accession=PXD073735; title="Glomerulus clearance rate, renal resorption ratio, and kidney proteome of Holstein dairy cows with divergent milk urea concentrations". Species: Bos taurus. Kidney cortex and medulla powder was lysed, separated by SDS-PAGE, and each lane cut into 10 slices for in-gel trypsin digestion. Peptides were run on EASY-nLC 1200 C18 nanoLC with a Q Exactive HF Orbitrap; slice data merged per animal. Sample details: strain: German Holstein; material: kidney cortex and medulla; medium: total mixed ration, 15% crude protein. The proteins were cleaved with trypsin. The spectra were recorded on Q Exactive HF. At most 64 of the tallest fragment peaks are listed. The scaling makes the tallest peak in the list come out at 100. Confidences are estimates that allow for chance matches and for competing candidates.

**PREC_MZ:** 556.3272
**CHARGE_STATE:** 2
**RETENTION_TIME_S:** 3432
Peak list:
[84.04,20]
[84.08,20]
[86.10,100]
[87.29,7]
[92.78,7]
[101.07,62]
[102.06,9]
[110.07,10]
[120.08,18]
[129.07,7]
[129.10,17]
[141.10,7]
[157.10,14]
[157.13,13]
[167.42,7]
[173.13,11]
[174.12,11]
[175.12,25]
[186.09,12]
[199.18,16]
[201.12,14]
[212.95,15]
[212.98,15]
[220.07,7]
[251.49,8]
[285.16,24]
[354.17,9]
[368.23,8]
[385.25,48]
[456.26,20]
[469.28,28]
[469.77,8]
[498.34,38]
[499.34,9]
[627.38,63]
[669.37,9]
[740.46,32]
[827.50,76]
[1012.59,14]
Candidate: VGQSLELPLR, probability 0.99
Modifications: none | Formula: C49H86N14O15 | Calculated mass: 1110.6397 Da | Error: +0.1 ppm | Taxon: Bos taurus | Observed mass: 1110.640 Da | Order taken from the database: P8-L9
What each peak is: 84.04 [immonium E-H2O] | 86.10 [immonium L/I] | 101.07 [immonium Q] | 102.06 [immonium E] | 129.10 [a2] | 157.10 [b2] | 173.13 [int SL-CO] | 175.12 [y1] | 186.09 [int GQ] | 201.12 [int SL] | 285.16 [b3] | 354.17 [b4-H2O] | 368.23 [y3-NH3] | 385.25 [y3] | 469.28 [y8-H2O^2] | 469.77 [y8-NH3^2] | 498.34 [y4] | 627.38 [y5] | 740.46 [y6] | 827.50 [y7] | 1012.59 [y9]